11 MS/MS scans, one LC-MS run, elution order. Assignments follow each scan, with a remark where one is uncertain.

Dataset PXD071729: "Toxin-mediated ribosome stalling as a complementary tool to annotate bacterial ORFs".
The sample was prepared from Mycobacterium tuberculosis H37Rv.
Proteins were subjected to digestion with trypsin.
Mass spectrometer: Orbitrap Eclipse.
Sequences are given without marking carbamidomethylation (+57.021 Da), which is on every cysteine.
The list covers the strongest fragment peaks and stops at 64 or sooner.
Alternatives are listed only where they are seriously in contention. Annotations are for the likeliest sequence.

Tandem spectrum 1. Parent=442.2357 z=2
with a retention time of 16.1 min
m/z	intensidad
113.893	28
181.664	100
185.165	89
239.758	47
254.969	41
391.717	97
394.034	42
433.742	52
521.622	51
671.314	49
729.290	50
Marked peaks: 671.314: y7; 185.165: a2
Potential peptides:
1. VIDGSGAHK	about even, 60%

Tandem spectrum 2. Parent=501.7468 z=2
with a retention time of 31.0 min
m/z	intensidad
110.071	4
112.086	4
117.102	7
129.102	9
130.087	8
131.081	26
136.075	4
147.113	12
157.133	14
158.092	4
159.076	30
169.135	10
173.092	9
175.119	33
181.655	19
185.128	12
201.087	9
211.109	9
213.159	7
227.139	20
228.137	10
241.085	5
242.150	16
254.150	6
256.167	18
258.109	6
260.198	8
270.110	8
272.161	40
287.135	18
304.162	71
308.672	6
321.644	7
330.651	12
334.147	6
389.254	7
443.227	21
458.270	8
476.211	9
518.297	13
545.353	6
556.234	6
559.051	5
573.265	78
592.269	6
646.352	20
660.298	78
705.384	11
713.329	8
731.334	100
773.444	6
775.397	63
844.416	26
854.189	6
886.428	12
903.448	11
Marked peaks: 175.119: y1; 304.162: y2; 476.211: y4; 573.265: y5; 287.135: y5^2; 660.298: y6; 330.651: y6^2; 731.334: y7; 844.416: y8; 159.076: b2; 272.161: b3; 158.092: y1-17; 556.234: y5-17; 321.644: y6-18^2; 254.150: b3-18; 131.081: a2; 157.133: int AL-28; 185.128: int AL; 256.167: int ALA; 270.110: int PGD; 112.086: Imm-R-17
Potential peptides:
1. SALASPGDER	almost certain, 99%
Source protein: Putative diacyglycerol O-acyltransferase Rv3480c (Rv3480c, P9WKA7)

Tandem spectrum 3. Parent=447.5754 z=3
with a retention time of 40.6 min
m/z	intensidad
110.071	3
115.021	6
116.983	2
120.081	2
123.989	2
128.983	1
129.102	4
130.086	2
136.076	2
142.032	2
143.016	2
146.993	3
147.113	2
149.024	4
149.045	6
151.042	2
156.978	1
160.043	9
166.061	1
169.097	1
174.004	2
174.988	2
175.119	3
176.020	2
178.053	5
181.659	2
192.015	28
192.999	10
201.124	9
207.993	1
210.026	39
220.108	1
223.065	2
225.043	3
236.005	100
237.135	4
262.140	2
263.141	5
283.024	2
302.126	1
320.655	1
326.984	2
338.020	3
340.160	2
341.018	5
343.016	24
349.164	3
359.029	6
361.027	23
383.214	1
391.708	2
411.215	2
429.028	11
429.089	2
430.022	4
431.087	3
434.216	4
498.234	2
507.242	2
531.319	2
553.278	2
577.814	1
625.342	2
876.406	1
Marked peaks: 147.113: y1; 262.140: y2; 531.319: y5; 320.655: b5^2; 349.164: b6^2; 434.216: b8^2; 129.102: y1-18; 130.086: y1-17; 340.160: b6-18^2; 110.071: Imm-H
Potential peptides:
1. MRQHSGIGVLDK	highly likely, 90%
Source protein: Probable transcriptional regulatory protein (Rv2989, O53238)

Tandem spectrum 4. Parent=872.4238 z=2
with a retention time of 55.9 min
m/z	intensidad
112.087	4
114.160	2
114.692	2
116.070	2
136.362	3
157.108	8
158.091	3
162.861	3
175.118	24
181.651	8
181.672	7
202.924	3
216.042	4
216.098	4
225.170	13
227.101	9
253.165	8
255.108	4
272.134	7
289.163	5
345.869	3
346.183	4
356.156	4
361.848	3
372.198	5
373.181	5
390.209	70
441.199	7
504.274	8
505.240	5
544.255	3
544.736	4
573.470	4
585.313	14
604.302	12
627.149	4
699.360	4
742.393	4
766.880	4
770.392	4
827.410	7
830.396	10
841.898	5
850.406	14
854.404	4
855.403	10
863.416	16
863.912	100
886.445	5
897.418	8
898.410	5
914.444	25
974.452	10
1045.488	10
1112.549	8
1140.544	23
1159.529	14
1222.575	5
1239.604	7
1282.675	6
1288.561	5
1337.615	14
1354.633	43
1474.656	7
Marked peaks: 175.118: y1; 289.163: y2; 390.209: y3; 505.240: y4; 604.302: y5; 830.396: y7; 974.452: y9; 1045.488: y10; 1159.529: y11; 1288.561: y12; 1474.656: y13; 585.313: b4; 699.360: b5; 770.392: b6; 827.410: b7; 914.444: b8; 1140.544: b10; 1239.604: b11; 1354.633: b12; 157.108: y1-18; 158.091: y1-17; 272.134: y2-17; 372.198: y3-18; 373.181: y3-17; 253.165: b2-17; 897.418: b8-17; 1222.575: b11-17; 1337.615: b12-17; 742.393: a6; 886.445: a8; 1112.549: a10; 863.416: parent-18^2; 863.912: parent-17^2; 216.098: int TN; 227.101: int PE; 441.199: int PEVD; 112.087: Imm-R-17
Potential peptides:
1. RLWENAGSPEVDTNR	almost certain, 99%
Source protein: 3-oxoacyl-[acyl-carrier-protein] synthase 2 (kasB, P9WQD7)

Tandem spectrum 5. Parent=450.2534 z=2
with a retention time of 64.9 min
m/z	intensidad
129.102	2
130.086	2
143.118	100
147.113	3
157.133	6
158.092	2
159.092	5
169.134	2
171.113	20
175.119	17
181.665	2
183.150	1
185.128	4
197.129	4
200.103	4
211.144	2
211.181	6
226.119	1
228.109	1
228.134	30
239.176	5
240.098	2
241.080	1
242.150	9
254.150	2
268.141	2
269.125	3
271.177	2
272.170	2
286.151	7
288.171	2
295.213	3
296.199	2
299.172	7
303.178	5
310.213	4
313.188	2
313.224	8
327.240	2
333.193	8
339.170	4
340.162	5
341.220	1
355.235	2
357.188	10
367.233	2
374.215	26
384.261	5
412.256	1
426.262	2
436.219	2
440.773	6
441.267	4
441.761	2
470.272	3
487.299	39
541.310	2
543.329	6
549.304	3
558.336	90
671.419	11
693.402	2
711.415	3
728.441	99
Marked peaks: 147.113: y1; 333.193: y2; 543.329: y4; 272.170: y4^2; 129.102: y1-18; 130.086: y1-17; 313.188: y5-17^2; 240.098: b2-18; 241.080: b2-17; 339.170: b3-18; 436.219: b4-18; 549.304: b5-18; 159.092: Imm-W
Potential peptides:
1. QEVPIWK	highly likely, 85%
Source protein: Molybdopterin synthase catalytic subunit 1 (moaE1, P9WJR3)
Likely also present: GIGLAIAQR, charge 2, m/z 449.78; its peaks: 171.113: b2; 175.119: y1; 228.134: b3; 303.178: y2; 341.220: b4; 374.215: y3; 412.256: b5; 487.299: y4; 558.336: y5; 671.419: y6; 728.441: y7

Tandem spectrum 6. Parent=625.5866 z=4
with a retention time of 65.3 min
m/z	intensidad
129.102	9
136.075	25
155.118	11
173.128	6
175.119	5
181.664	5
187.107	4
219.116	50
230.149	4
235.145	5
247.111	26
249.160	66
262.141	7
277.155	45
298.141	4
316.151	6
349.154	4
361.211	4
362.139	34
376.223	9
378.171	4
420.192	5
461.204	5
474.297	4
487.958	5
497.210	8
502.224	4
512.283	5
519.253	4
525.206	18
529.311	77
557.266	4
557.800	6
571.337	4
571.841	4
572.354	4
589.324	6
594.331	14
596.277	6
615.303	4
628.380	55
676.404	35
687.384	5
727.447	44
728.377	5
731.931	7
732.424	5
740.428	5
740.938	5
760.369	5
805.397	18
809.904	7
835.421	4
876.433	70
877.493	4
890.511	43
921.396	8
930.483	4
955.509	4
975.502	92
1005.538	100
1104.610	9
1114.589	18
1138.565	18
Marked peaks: 571.337: y10^2; 676.404: y12^2; 740.428: y13^2; 594.331: y16^3; 955.509: y17^2; 349.154: b3; 420.192: b4; 519.253: b5; 921.396: b9; 129.102: y1-18; 731.931: y13-17^2; 502.224: b5-17; 136.075: Imm-Y; 571.841: y10^2 M+1
Potential peptides:
1. YGQAVAESDVQPLGRPNIEVTKK	highly likely, 90%
Source protein: Trigger factor (tig, P9WG55)

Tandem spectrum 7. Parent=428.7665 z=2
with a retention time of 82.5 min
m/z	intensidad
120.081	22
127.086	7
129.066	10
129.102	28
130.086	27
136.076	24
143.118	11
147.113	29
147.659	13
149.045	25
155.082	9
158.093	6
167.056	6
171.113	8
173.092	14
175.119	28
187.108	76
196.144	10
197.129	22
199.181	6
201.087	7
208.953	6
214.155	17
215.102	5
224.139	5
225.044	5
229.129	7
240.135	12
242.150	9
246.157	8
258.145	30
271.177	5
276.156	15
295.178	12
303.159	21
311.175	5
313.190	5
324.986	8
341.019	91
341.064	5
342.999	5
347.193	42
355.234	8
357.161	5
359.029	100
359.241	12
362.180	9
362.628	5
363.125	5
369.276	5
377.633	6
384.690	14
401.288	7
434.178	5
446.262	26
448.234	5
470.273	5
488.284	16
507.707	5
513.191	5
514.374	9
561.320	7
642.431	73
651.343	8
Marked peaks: 175.119: y1; 401.288: y3; 514.374: y4; 642.431: y6; 215.102: b2; 158.093: y1-17; 271.177: y2-17; 187.108: a2; 242.150: int GAL; 355.234: int GALL
Potential peptides:
1. DVGALLLR	highly likely, 95%
Source protein: Uncharacterized protein Rv2915c (Rv2915c, P9WL23)

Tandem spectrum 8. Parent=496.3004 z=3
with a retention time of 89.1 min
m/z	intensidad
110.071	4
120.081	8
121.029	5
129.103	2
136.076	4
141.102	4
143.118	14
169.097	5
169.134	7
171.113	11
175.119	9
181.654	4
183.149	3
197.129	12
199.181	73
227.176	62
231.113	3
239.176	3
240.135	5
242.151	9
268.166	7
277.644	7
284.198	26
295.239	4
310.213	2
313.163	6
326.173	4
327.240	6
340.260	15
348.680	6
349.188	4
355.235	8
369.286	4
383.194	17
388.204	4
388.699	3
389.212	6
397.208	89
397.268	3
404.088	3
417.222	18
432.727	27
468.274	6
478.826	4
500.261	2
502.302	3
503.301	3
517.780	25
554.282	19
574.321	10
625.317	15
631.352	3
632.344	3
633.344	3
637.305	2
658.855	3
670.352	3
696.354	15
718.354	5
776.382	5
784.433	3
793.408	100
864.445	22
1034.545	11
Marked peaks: 175.119: y1; 417.222: y4; 554.282: y5; 277.644: y5^2; 625.317: y6; 313.163: y6^2; 696.354: y7; 348.680: y7^2; 793.408: y8; 397.208: y8^2; 864.445: y9; 432.727: y9^2; 1034.545: y11; 517.780: y11^2; 574.321: y12^2; 227.176: b2; 340.260: b3; 776.382: y8-17; 388.699: y8-17^2; 199.181: a2; 141.102: int AP-28; 143.118: int LG-28; 169.097: int AP; 171.113: int LG; 240.135: int APA; 242.151: int GLA; 284.198: int ILG; 355.235: int LGLA; 110.071: Imm-H
Potential peptides:
1. LLILGLAPAAHGANR	almost certain, 99%
Source protein: Type-5 uracil-DNA glycosylase (udgB, P9WM53)

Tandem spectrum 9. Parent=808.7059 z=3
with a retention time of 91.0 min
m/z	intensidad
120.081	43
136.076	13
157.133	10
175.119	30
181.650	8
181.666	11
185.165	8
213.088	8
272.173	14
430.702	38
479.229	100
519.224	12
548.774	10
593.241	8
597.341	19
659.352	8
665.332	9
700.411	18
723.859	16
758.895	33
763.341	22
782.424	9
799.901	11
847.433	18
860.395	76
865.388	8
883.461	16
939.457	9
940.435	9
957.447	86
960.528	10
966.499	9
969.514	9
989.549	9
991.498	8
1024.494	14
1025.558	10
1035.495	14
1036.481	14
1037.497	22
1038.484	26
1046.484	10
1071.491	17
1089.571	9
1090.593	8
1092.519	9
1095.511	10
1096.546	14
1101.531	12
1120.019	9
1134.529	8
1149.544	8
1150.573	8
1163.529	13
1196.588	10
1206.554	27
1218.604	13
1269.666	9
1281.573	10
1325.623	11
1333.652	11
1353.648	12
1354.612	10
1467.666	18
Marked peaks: 175.119: y1; 593.241: y4; 763.341: y6; 860.395: y7; 430.702: y7^2; 957.447: y8; 479.229: y8^2; 1071.491: y9; 1035.495: b9; 1092.519: b10; 1149.544: b11; 1206.554: b12; 1353.648: b13; 1467.666: b14; 940.435: y8-17; 1325.623: a13; 213.088: int PD; 120.081: Imm-F
Potential peptides:
1. VSFGFREPDGGGFNPPGIECER	highly likely, 90%
Source protein: Peptide synthetase MbtE (Peptide synthase) (mbtE, I6Y0L1)

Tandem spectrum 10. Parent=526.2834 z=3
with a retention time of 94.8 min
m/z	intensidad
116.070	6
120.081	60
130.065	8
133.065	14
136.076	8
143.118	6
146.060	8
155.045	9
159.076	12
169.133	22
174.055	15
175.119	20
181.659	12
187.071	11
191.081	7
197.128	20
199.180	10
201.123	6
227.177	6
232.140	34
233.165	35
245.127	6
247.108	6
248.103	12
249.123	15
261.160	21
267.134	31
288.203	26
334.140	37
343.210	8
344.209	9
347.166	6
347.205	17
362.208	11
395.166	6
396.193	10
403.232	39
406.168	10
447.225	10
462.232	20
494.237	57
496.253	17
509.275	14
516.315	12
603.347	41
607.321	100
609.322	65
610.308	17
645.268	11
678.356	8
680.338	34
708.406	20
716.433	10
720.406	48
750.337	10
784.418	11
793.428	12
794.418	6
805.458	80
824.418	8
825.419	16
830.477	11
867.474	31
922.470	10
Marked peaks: 175.119: y1; 347.205: y3; 462.232: y4; 680.338: y6; 793.428: y7; 922.470: y8; 784.418: b8; 610.308: y11-17^2; 143.118: a2; 120.081: Imm-F
Potential peptides:
1. VAIGQSVELAFDTAR	highly likely, 90%
Source protein: Trehalose import ATP-binding protein SugC (sugC, P9WQI3)

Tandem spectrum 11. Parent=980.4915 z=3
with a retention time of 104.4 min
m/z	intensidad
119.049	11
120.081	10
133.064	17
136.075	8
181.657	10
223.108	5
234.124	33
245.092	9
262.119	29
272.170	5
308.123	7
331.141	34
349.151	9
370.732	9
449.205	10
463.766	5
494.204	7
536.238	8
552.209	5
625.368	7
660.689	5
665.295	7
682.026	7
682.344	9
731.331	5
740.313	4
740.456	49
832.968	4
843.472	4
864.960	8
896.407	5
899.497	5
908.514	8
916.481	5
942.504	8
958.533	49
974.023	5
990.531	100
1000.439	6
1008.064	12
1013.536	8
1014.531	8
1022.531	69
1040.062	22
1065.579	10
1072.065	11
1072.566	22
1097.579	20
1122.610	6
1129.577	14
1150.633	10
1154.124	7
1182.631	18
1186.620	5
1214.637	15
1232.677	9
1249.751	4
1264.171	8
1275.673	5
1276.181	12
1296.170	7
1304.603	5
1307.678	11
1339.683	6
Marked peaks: 272.170: y2; 740.456: y7; 370.732: y7^2; 463.766: y9^2; 1249.751: y12; 625.368: y12^2; 864.960: y17^2; 1022.531: y20^2; 1072.065: y21^2; 1129.577: y22^2; 1214.637: y24^2; 1296.170: y25^2; 1339.683: y26^2; 262.119: b2; 349.151: b3; 896.407: b8; 908.514: y9-18; 832.968: y17-64^2; 990.531: y20-64^2; 1013.536: y20-18^2; 1040.062: y21-64^2; 1097.579: y22-64^2; 1182.631: y24-64^2; 1264.171: y25-64^2; 1307.678: y26-64^2; 245.092: b2-17; 331.141: b3-18; 494.204: b4-18; 552.209: b5-17; 665.295: b6-17; 234.124: a2; 308.123: int SYG; 449.205: int YGLD; 120.081: Imm-F; 136.075: Imm-Y; 1072.566: y21^2 M+1
Potential peptides:
1. NFSYGLDVPAM(ox)GGM(ox)FAPLIADGALARPR	highly likely, 90%
Source protein: Possible enoyl-CoA hydratase EchA21 (Enoyl hydrase) (Unsaturated acyl-CoA hydratase) (Crotonase) (echA21, P75019)